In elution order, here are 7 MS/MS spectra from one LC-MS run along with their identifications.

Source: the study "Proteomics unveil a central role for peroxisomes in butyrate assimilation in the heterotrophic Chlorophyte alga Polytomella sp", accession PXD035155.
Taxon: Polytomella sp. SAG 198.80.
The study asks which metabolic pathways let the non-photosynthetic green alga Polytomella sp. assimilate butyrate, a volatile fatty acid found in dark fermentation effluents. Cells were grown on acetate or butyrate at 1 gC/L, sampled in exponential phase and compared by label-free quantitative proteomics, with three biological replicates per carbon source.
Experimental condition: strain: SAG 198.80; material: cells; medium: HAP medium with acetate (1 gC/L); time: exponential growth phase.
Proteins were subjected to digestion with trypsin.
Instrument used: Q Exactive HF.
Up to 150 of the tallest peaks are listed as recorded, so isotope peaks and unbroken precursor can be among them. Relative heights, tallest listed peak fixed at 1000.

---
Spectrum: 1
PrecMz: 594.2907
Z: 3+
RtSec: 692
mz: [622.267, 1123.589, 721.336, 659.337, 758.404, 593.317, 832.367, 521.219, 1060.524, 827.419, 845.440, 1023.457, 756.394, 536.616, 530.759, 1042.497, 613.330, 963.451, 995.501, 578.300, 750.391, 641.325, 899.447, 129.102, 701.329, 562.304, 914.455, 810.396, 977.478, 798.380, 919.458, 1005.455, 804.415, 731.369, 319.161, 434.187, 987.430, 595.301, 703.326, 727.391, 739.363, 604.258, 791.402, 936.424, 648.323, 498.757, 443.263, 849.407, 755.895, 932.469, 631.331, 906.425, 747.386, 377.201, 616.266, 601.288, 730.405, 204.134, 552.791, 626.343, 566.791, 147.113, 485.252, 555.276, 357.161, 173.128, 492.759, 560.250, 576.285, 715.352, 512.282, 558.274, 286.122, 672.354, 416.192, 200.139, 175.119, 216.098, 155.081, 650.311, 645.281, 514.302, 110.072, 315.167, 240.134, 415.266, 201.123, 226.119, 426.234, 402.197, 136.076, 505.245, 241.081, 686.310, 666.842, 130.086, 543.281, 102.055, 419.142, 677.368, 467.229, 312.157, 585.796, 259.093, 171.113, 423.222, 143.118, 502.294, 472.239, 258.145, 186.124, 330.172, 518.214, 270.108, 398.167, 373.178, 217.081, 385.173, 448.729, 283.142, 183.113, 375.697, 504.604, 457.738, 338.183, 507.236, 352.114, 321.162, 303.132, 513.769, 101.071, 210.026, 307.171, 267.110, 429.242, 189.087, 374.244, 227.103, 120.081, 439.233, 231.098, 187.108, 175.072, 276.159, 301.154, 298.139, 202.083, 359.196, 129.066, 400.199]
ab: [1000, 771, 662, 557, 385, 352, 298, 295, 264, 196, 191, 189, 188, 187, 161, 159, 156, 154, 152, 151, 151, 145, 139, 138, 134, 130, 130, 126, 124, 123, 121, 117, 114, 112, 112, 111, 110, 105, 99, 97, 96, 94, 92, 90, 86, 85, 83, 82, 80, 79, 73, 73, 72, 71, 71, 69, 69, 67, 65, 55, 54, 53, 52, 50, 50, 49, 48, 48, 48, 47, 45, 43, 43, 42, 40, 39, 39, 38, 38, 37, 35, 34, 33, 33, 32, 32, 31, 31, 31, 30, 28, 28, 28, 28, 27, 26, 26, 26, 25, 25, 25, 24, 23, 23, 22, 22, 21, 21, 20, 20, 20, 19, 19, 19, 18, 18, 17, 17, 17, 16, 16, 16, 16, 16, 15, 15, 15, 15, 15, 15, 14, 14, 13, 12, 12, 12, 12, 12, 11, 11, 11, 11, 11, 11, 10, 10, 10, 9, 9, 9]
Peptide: KSNISEVSSQVTSDDGK, 99%
Monoisotopic mass: 1779.8487 Da
Bonds covered: 12 of 16
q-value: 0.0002
From protein: Large ribosomal subunit protein bL9c (PPAR00522_LOCUS12098, A0A7S0V342)
Residues: 67-83
Neutral mass: 1779.850 Da
Assignments: immonium Q = 101.071; immonium E = 102.055; y1-H2O = 129.102; y1-NH3 = 130.086; y1 = 147.113; int(IS-CO) = 173.128; int(SS) = 175.072; int(IS-H2O) = 183.113; y2-H2O = 186.124; y2-NH3 = 187.108; int(TS) = 189.087; int(IS) = 201.123; int(SN) = 202.083; y2 = 204.134; int(SQ) = 216.098; int(SE) = 217.081; y3-H2O = 301.154; int(SSQ) = 303.132; int(SNI) = 315.167; y3 = 319.161; b6-H2O++ = 321.162; int(SNIS) = 402.197; a4 = 415.266; y8-H2O++ = 416.192; int(TSDD) = 419.142; b8++ = 423.222; b4-NH3 = 426.234; y4 = 434.187; b4 = 443.263; b9-H2O++ = 457.738; b5-H2O = 512.282; y5 = 521.219; y6-H2O = 604.258; y6 = 622.267; b6-H2O = 641.325; b6 = 659.337; y7-H2O = 703.326; y7 = 721.336; a7 = 730.405; b7 = 758.404; b8-H2O = 827.419; y8-NH3 = 832.367; b8 = 845.440; b9-H2O = 914.455; b9 = 932.469; y9 = 936.424; y10-H2O = 1005.455; y10 = 1023.457; b10 = 1060.524

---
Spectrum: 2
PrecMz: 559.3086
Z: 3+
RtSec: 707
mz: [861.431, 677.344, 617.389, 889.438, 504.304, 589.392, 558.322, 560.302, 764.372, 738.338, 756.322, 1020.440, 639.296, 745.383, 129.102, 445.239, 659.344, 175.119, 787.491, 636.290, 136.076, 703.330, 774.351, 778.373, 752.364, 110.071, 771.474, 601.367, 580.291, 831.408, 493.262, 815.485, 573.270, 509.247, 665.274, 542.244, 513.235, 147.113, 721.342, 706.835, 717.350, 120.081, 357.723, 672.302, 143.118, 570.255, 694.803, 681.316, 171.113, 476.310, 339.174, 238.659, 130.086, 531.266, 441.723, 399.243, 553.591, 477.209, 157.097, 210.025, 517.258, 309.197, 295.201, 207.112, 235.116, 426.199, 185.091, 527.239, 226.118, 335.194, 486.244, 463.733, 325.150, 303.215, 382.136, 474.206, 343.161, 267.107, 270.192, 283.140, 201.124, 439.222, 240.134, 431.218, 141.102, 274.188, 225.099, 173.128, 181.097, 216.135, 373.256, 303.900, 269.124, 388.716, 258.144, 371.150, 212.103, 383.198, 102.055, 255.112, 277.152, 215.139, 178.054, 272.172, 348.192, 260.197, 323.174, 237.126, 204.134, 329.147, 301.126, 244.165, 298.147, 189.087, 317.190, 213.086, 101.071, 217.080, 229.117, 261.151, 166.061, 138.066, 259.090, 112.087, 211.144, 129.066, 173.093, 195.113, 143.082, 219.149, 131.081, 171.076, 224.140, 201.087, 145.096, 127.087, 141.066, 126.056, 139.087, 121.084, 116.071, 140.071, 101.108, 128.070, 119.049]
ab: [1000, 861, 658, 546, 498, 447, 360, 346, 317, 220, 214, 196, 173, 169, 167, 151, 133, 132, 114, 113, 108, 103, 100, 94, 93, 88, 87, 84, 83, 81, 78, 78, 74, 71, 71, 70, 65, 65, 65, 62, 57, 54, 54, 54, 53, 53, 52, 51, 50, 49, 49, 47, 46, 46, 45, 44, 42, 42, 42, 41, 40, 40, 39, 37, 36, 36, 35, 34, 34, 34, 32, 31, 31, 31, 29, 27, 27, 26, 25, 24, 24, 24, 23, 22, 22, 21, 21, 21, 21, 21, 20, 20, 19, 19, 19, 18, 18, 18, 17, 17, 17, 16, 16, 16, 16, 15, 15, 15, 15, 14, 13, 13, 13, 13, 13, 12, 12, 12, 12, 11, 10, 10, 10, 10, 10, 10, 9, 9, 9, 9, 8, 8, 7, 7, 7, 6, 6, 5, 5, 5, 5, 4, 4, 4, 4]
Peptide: LRPHLPTPSPSSATSK, 99%
Monoisotopic mass: 1674.9053 Da
Bonds covered: 11 of 15
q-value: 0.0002
From protein: Uncharacterized protein (PPAR00522_LOCUS5319, A0A7S0YCN0)
Residues: 172-187
Neutral mass: 1674.904 Da
Assignments: immonium K = 101.108; immonium H = 110.071; immonium R-NH3 = 112.087; b2-NH3++ = 127.087; y1-H2O = 129.102; y1-NH3 = 130.086; int(AT-CO) = 145.096; y1 = 147.113; int(PS-CO) = 157.097; int(TS-H2O) = 171.076; int(AT) = 173.093; b3-H2O++ = 175.119; int(PS) = 185.091; int(TS) = 189.087; int(LP) = 211.144; y2-H2O = 216.135; b2 = 270.192; b5++ = 309.197; y3 = 335.194; y7++ = 339.174; int(PSSA) = 343.161; b6++ = 357.723; b7-H2O++ = 399.243; y9++ = 431.218; a4 = 476.310; y5 = 493.262; b4 = 504.304; y6 = 580.291; a5 = 589.392; b5 = 617.389; y7 = 677.344; y8 = 764.372; a7 = 787.491; b7 = 815.485; y9 = 861.431

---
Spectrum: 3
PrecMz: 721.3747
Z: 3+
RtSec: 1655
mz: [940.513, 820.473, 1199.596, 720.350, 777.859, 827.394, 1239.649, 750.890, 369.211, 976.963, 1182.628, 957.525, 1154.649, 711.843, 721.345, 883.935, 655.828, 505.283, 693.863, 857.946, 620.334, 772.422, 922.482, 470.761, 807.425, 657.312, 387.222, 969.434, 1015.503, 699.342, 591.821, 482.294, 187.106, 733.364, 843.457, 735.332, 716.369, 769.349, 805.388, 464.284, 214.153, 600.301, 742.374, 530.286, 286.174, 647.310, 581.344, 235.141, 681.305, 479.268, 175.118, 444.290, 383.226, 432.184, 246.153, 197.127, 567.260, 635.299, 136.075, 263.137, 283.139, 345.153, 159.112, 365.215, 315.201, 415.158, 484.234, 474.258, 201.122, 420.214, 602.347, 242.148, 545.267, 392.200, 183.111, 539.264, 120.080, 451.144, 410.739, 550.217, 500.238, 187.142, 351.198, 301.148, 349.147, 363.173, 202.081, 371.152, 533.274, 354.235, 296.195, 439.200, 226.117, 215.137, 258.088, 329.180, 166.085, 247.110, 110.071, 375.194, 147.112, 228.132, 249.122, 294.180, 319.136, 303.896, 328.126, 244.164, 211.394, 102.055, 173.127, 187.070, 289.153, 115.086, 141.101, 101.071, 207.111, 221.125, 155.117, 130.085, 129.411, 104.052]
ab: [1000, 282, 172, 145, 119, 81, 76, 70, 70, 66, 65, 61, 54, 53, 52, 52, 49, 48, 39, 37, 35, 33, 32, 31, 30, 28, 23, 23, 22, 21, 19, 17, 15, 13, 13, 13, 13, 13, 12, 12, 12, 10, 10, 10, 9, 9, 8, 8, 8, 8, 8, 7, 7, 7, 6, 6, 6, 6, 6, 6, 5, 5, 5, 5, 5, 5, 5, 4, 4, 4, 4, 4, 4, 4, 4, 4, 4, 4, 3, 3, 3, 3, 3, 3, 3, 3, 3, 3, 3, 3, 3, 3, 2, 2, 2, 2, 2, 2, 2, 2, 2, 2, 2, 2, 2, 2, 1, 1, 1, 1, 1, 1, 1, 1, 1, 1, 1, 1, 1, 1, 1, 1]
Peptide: VSNFTINFGPQHPAAHGVLR, 90%
Monoisotopic mass: 2161.1181 Da
Bonds covered: 13 of 19
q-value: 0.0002
From protein: NADH dehydrogenase subunit 7 (PPAR00522_LOCUS17331, A0A7S0VKR5)
Residues: 74-93
Neutral mass: 2161.102 Da
Assignments: immonium Q = 101.071; immonium H = 110.071; immonium F = 120.080; a2 = 159.112; y1 = 175.118; b2 = 187.106; int(TI-CO) = 187.142; int(TI-H2O) = 197.127; int(SN) = 202.081; int(TI) = 215.137; int(FT-CO) = 221.125; int(PQ) = 226.117; int(IN) = 228.132; int(FT) = 249.122; b3-H2O = 283.139; b3 = 301.148; int(NFG) = 319.136; int(TIN) = 329.180; int(SNF) = 349.147; int(PQH) = 363.173; y8++ = 410.739; y4 = 444.290; y9-NH3++ = 470.761; y9++ = 479.268; int(PAAHGV) = 533.274; y5 = 581.344; y11++ = 591.821; y12++ = 620.334; y13++ = 693.863; b13-NH3++ = 711.843; y14-NH3++ = 742.374; y14++ = 750.890; y15++ = 807.425; y8 = 820.473; y16++ = 857.946; y17-H2O++ = 922.482; y9-NH3 = 940.513; y9 = 957.525; y11 = 1182.628; y12 = 1239.649

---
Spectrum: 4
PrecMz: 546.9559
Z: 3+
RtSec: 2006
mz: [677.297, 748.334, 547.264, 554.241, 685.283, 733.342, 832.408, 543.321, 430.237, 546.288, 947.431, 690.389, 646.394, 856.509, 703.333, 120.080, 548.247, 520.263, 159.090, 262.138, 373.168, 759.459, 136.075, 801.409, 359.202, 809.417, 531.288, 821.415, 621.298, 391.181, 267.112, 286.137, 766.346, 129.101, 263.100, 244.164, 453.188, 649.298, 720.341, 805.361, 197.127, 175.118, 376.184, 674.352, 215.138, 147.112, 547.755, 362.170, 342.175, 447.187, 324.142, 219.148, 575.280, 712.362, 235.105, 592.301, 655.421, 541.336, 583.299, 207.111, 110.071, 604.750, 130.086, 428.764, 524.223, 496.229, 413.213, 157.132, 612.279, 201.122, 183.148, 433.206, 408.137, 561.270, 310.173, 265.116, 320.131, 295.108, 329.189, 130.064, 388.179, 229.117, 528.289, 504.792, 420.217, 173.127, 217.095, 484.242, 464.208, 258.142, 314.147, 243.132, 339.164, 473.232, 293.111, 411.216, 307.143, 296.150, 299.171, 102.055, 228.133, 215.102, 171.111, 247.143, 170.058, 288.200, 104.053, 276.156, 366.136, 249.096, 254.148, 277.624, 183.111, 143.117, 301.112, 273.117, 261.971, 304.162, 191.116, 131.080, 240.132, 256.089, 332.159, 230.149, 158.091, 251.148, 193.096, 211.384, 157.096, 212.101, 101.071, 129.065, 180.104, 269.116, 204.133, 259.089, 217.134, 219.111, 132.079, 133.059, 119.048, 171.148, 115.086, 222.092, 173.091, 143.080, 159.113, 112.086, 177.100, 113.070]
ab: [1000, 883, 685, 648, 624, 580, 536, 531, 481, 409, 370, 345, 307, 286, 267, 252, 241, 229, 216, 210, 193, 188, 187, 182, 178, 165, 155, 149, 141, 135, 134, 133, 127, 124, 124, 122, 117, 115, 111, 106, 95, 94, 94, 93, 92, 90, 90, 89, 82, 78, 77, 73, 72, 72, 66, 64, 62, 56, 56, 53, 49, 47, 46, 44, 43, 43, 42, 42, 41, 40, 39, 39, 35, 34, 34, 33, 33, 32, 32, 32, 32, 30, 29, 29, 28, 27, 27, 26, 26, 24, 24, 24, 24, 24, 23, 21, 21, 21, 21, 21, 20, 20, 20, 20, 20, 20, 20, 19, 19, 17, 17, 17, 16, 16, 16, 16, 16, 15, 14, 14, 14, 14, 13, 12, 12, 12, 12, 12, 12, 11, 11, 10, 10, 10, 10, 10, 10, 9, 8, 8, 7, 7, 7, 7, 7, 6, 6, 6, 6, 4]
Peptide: FVKPSFDQFIAPSR, 99%
Monoisotopic mass: 1637.8566 Da
Bonds covered: 7 of 13
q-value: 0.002
From protein: Uridine kinase (PPAR00522_LOCUS6730, A0A7S0YDI1)
Residues: 213-226
Neutral mass: 1637.846 Da
Assignments: immonium Q = 101.071; immonium R-NH3 = 112.086; immonium F = 120.080; y1-NH3 = 158.091; y1 = 175.118; y3++ = 180.104; y4-NH3++ = 207.111; a2 = 219.148; b4-NH3++ = 228.133; b2 = 247.143; y3-NH3 = 342.175; y3 = 359.202; y4-NH3 = 413.213; y4 = 430.237; y5 = 543.321; y10-H2O++ = 575.280; y6 = 690.389; b7 = 821.415

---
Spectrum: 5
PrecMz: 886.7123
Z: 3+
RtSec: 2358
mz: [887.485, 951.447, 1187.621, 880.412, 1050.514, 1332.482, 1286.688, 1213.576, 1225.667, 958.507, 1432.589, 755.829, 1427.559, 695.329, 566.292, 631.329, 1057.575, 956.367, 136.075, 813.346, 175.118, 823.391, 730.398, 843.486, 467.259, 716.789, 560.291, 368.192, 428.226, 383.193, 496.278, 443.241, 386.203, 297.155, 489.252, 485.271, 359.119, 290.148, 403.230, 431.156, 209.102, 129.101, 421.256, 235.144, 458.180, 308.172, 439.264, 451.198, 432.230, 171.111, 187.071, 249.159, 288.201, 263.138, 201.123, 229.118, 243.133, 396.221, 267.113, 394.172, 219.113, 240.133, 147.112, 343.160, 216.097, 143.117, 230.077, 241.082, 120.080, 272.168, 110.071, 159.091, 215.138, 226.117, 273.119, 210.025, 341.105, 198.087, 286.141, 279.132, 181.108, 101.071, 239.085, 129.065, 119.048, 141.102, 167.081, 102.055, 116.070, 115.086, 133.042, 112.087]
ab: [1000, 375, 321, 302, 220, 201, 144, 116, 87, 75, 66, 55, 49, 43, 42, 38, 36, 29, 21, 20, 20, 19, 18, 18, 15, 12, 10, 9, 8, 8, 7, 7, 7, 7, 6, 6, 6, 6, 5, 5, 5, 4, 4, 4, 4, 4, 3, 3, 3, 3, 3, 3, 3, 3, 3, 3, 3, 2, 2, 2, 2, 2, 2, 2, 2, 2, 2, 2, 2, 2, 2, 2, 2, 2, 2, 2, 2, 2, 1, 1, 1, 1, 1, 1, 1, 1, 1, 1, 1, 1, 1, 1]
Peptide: GDGLDSNEDAGEGDLYVAGQEYLDR, 99%
Monoisotopic mass: 2657.1365 Da
Bonds covered: 14 of 24
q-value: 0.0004
From protein: TOG domain-containing protein (PPAR00522_LOCUS16125, A0A7S0VCH6)
Residues: 336-360
Neutral mass: 2657.115 Da
Assignments: immonium Q = 101.071; immonium E = 102.055; immonium R-NH3 = 112.087; int(AG) = 129.065; immonium Y = 136.075; int(GL-CO) = 143.117; int(GL) = 171.111; y1 = 175.118; int(DA) = 187.071; int(LD-CO) = 201.123; int(LD) = 229.118; b3 = 230.077; int(YV-CO) = 235.144; int(YV) = 263.138; y2-NH3 = 273.119; int(DGL) = 286.141; y2 = 290.148; int(NED-H2O) = 341.105; b4 = 343.160; int(NED) = 359.119; y3-NH3 = 386.203; y3 = 403.230; b5 = 458.180; y4 = 566.292; y5 = 695.329; y6 = 823.391; y7 = 880.412; y8 = 951.447; b10-H2O = 956.367; y9 = 1050.514; y10 = 1213.576; b14 = 1332.482; b15-H2O = 1427.559

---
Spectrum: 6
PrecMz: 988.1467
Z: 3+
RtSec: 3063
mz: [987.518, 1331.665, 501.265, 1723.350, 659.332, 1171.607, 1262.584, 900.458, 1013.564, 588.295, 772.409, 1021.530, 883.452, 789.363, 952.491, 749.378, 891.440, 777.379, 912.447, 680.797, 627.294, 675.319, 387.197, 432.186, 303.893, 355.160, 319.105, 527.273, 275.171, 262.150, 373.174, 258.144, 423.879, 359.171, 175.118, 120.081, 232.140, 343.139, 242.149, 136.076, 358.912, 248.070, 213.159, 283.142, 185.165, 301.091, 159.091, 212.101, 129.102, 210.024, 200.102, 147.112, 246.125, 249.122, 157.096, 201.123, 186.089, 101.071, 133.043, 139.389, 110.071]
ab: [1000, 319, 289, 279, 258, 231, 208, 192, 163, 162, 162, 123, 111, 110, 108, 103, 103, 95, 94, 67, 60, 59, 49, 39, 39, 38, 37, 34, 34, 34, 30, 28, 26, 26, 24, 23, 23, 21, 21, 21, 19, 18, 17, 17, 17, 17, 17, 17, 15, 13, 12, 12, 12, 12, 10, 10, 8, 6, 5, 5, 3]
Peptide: VGTDIEDNKC[Carbamidomethyl]SWLIC[Carbamidomethyl]SALQIASPEQK, 90%
Monoisotopic mass: 2961.4212 Da
Bonds covered: 12 of 25
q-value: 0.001
From protein: Farnesyl diphosphate synthase (PPAR00522_LOCUS9153, A0A7S0UVJ1)
Residues: 259-284
Neutral mass: 2961.418 Da
Assignments: immonium Q = 101.071; a2 = 129.102; immonium C(cam) = 133.043; y1 = 147.112; b2 = 157.096; immonium W = 159.091; int(LQ) = 242.149; int(C[Carbamidomethyl]S) = 248.070; b3 = 258.144; y2 = 275.171; int(C[Carbamidomethyl]SA) = 319.105; b4-H2O = 355.160; b4 = 373.174; int(IC[Carbamidomethyl]SA) = 432.186; y4 = 501.265; y5 = 588.295; y6 = 659.332; y7 = 772.409; y8-NH3 = 883.452; y9 = 1013.564; y11 = 1171.607; y12 = 1331.665

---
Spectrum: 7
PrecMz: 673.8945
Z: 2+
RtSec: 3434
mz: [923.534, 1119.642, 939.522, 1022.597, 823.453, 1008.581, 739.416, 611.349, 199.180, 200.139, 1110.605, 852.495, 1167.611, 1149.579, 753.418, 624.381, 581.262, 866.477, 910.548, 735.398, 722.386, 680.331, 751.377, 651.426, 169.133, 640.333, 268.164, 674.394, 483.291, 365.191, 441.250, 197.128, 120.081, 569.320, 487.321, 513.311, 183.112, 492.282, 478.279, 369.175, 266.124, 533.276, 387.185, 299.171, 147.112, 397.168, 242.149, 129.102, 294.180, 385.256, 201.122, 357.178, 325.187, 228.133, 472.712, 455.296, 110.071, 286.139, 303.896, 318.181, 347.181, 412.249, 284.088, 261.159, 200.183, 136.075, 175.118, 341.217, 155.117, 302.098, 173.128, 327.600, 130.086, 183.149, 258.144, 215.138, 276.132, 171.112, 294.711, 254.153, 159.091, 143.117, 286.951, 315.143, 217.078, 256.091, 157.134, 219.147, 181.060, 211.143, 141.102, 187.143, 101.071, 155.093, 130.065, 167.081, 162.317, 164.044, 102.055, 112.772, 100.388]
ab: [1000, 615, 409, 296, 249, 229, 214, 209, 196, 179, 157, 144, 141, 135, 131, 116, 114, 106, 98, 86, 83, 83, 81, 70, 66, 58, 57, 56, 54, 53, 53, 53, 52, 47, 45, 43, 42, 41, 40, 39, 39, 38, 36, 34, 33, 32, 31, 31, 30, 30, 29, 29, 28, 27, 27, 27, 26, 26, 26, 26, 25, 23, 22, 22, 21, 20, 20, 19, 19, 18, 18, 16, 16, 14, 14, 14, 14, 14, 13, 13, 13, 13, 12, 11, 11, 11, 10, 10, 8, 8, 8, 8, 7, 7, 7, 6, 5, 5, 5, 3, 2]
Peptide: NLPVALQGLFFK, 99%
Monoisotopic mass: 1345.7758 Da
Bonds covered: 9 of 11
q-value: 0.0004
From protein: Ubiquitin carboxyl-terminal hydrolase (PPAR00522_LOCUS16392, A0A7S0YLX2)
Residues: 293-304
Neutral mass: 1345.774 Da
Assignments: immonium Q = 101.071; immonium F = 120.081; y1-H2O = 129.102; y1-NH3 = 130.086; int(VA-CO) = 143.117; y1 = 147.112; int(PV-CO) = 169.133; int(VA) = 171.112; int(LP-CO) = 183.149; int(PV) = 197.128; a2 = 200.139; int(LP) = 211.143; b2 = 228.133; int(LQ) = 242.149; int(LF) = 261.159; int(PVA) = 268.164; y2 = 294.180; int(LQG) = 299.171; int(GLF) = 318.181; b3 = 325.187; y3 = 441.250; y5 = 611.349; y6-NH3 = 722.386; y6 = 739.416; y7 = 852.495; y8 = 923.534; y9 = 1022.597; y10 = 1119.642